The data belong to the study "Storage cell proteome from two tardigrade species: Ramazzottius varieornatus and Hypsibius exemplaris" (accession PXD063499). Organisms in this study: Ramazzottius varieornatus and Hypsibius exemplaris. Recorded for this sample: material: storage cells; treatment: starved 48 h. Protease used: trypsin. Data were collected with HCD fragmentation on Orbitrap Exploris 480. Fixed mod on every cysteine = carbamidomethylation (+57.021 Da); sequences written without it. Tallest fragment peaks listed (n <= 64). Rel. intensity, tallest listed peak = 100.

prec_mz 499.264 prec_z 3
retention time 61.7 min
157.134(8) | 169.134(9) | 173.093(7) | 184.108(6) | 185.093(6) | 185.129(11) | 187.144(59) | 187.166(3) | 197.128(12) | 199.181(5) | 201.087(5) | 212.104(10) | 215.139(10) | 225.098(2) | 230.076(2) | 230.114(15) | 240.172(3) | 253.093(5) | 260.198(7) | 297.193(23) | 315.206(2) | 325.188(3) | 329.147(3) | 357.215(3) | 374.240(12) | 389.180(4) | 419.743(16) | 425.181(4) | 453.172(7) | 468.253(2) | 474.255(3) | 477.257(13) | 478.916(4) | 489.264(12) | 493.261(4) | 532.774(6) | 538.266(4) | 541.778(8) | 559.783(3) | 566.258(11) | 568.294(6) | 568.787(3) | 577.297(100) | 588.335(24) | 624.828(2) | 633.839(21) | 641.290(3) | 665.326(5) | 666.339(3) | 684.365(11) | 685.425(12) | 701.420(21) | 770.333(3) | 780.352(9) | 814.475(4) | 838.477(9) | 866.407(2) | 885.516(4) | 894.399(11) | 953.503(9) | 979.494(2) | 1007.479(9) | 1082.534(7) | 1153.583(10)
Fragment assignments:
260.198  y2 +LK
374.240  y3 +N
489.264  y4 +D
588.335  y5 +V
701.420  y6 +L
838.477  y7 +H
419.743  y7++
953.503  y8 +D
477.257  y8++
541.778  y9++ +E
1153.583  y10 +A
577.297  y10++
633.839  y11++ +I
684.365  y12++ +T
230.114  b3 +GAT
357.215  y3-NH3
468.253  y8-H2O++
532.774  y9-H2O++
568.294  y10-H2O++
568.787  y10-NH3++
624.828  y11-H2O++
212.104  b3-H2O
325.188  b4-H2O
389.180  b8-H2O++
666.339  b13-H2O++
493.261  prec-H2O+++
157.134  internal IA-CO
173.093  internal AT
185.129  internal IA
187.144  internal TI-CO
197.128  internal TI-H2O
201.087  internal AE
215.139  internal TI
225.098  internal DH-CO
230.076  internal DN
253.093  internal DH
329.147  internal VDN
453.172  internal AEDH
Proposed sequence: GATIAEDHLVDNLK (99%)
Formula: C64H106N18O23
Calculated mass: 1494.7678 Da
Intensity explained: 75%
Bond coverage: 11 of 13
Source protein: glutamate dehydrogenase [NAD(P)(+)] (BV898_07445, A0A1W0WTA7)
Residues: 85-98
Species: Hypsibius exemplaris